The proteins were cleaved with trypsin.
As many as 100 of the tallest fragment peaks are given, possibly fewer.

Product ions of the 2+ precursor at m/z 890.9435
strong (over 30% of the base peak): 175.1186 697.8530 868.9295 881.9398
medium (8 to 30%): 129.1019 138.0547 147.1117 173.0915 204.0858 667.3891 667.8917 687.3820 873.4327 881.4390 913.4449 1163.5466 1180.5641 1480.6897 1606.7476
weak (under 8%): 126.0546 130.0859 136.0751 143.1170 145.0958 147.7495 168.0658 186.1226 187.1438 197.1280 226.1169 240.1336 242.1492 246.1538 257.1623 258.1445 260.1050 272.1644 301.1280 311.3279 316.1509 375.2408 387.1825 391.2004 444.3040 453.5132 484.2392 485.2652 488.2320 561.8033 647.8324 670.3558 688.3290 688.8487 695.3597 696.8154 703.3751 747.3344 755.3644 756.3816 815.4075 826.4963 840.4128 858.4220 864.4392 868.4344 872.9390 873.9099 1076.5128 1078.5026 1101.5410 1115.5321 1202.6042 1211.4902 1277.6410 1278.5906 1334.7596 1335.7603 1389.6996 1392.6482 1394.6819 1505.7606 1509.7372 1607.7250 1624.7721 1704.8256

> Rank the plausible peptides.
TAVDTLSYNENEIRR [0.99]

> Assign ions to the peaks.
175.1186: y1, 444.3040: y3, 687.3820: y5, 1180.5641: y9, 1394.6819: y11, 697.8530: y11++, 1509.7372: y12, 755.3644: y12++, 840.4128: y14++, 173.0915: b2, 272.1644: b3, 387.1825: b4, 488.2320: b5, 1606.7476: b14, 670.3558: y5-NH3, 913.4449: y7-NH3, 1076.5128: y8-NH3, 1163.5466: y9-NH3, 688.8487: y11-H2O++, 145.0958: a2, 881.9398: p-H2O++, 316.1509: internal-VDT, 136.0751: Imm-Y

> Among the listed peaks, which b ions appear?
b2, b3, b4, b5 and b14.

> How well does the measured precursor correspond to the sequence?
The theoretical value, m/z 890.9448, yields a relative error of -1.5 ppm.

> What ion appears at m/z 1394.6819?
The ion at m/z 1394.6819 is y11, corresponding to the last 11 residues (TLSYNENEIRR), charge 1+.